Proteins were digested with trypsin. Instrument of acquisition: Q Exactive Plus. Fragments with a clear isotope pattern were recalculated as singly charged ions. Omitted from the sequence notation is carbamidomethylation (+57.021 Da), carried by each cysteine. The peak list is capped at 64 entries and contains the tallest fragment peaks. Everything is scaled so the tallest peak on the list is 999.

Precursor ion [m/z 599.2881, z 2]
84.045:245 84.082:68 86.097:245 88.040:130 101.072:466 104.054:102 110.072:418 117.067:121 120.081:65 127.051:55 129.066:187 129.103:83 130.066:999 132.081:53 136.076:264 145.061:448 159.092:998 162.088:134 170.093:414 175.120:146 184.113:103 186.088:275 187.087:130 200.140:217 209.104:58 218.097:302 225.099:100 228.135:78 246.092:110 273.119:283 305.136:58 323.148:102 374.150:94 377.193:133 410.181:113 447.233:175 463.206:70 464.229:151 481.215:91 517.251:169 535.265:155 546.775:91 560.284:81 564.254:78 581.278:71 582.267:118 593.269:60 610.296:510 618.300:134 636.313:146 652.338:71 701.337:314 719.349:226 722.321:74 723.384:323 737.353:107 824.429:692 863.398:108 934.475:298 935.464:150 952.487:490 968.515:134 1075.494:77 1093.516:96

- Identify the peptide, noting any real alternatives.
  NMQTLYNTGR, 99%

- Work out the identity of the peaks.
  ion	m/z
y1+	175.12
y4+	447.23
y5+	610.30
y6+	723.38
y7+	824.43
y8+	952.49
b2+	246.09
b3+	374.15
y5-NH3+	593.27
y8-H2O+	934.48
y8-NH3+	935.46
a2+	218.10
NTG internal	273.12
immonium Q-NH3	84.05
immonium L/I	86.10
immonium Q	101.07
immonium M	104.05
immonium Y	136.08

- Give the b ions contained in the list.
  b2 and b3.

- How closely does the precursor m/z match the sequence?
  By calculation the m/z is 599.2877, which means an error of +0.7 ppm.

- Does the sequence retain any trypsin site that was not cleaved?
  The peptide contains none.